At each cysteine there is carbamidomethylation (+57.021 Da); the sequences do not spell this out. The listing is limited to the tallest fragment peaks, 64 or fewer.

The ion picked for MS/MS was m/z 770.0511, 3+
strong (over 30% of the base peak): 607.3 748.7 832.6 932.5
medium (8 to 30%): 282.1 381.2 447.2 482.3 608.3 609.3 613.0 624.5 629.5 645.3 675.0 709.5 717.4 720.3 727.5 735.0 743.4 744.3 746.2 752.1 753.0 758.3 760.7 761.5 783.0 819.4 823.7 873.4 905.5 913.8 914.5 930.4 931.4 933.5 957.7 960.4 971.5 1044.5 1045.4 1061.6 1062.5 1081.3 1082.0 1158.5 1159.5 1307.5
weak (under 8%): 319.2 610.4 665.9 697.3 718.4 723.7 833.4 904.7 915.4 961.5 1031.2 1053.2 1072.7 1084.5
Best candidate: NASLNLDKDIYTSEVYSFTK
Est. probability: 99%
Monoisotopic mass: 2307.1271 Da | Error: +1.9 ppm | Matched intensity: 29% | Backbone bonds with an ion: 10 of 19 | Species: Eubacterium limosum | Observed mass: 2307.131 Da | Residues whose order the peaks leave open: N1-D9, T19-K20
Interpreted peaks: {"832.6": "b15++", "1044.5": "y9-NH3", "744.3": "y6", "645.3": "y5", "482.3": "y4", "957.7": "b17++", "913.8": "b16++", "1061.6": "y9", "960.4": "y8", "971.5": "b9", "709.5": "b13-H2O++", "624.5": "b11++", "675.0": "b12++", "1045.4": "y9-NH3 isotope", "783.0": "b14++", "613.0": "y10++", "873.4": "y7", "1062.5": "y9 isotope", "665.9": "b12-H2O++", "1031.2": "b18++", "1084.5": "b10", "961.5": "y8 isotope", "1053.2": "y18-H2O++", "1072.7": "b19-H2O++"}

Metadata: Derived from Eubacterium limosum. The sample: strain: ATCC 8486; genome: CP019962.1; material: cells; treatment: gamma-butyrobetaine as growth substrate; dose: 50 mM; medium: defined anaerobic low salt medium. The protease here was trypsin. Instrument used: Orbitrap Fusion. The fragment scans are low resolution (about ±0.5 m/z).